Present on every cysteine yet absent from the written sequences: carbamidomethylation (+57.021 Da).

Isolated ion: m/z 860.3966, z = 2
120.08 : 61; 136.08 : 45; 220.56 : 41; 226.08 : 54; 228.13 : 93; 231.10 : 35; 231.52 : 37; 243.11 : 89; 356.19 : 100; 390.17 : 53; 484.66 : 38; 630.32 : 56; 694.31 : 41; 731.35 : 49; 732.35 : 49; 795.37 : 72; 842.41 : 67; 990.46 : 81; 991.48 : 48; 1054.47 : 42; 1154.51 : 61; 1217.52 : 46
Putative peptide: INQFYMQTSQNM[+15.9949]AK, very likely
PTMs: oxidation on M12 | Error: +1.8 ppm | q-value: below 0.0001 | From protein: endopeptidase La (SP_1967, A0A0H2URQ4) | Species: Streptococcus pneumoniae | Neutral mass: 1718.779 Da
Annotation:
120.08 : 61 "Imm-F"; 136.08 : 45 "Imm-Y"; 220.56 : 41 "?"; 226.08 : 54 "?"; 228.13 : 93 "b2"; 231.10 : 35 "?"; 231.52 : 37 "?"; 243.11 : 89 "?"; 356.19 : 100 "b3"; 390.17 : 53 "int NQF"; 484.66 : 38 "?"; 630.32 : 56 "y6-CH4SO"; 694.31 : 41 "y6"; 731.35 : 49 "?"; 732.35 : 49 "?"; 795.37 : 72 "y7"; 842.41 : 67 "?"; 990.46 : 81 "y9-CH4SO"; 991.48 : 48 "?"; 1054.47 : 42 "y9"; 1154.51 : 61 "?"; 1217.52 : 46 "y10"

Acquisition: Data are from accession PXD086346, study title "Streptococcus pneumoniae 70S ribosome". Sampled organism(s): Streptococcus pneumoniae TIGR4. Sample conditions: strain: TIGR4; material: purified 70S ribosome; genotype: wild type; extract: in-gel trypsin digest, three gel slices. The proteins were cleaved with trypsin. The measurements were made on Q Exactive HF.